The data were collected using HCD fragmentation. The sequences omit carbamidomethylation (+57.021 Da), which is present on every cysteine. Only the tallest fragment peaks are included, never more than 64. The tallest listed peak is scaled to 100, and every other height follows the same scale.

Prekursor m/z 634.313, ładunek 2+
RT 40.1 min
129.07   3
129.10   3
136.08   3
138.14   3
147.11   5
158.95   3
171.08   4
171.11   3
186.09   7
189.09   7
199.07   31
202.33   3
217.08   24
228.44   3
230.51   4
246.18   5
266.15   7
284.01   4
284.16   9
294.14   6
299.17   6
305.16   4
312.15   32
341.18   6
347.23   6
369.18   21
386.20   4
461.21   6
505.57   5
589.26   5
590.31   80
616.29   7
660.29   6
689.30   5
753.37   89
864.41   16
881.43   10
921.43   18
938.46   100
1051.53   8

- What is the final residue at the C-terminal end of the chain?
  Lysine [K].

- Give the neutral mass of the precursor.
  It is 1266.611 Da, since (m/z − 1.00728) × 2 gives that value.

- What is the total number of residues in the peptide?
  It contains 12 residues.

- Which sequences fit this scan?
  1. ESIGQYGGETVK	very high

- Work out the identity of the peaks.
  y1 = 147.11 | y2 = 246.18 | y3 = 347.23 | y6 = 590.31 | y7 = 753.37 | y8 = 881.43 | y9 = 938.46 | y10 = 1051.53 | b2 = 217.08 | y1-H2O = 129.10 | y8-NH3 = 864.41 | y9-NH3 = 921.43 | y9-NH3²⁺ = 461.21 | b2-H2O = 199.07 | b3-H2O = 312.15 | b4-H2O = 369.18 | b6-H2O = 660.29 | a2 = 189.09 | int. IG = 171.11 | int. GQ = 186.09 | int. IGQ = 299.17 | int. SIGQ = 386.20 | imm(Y) = 136.08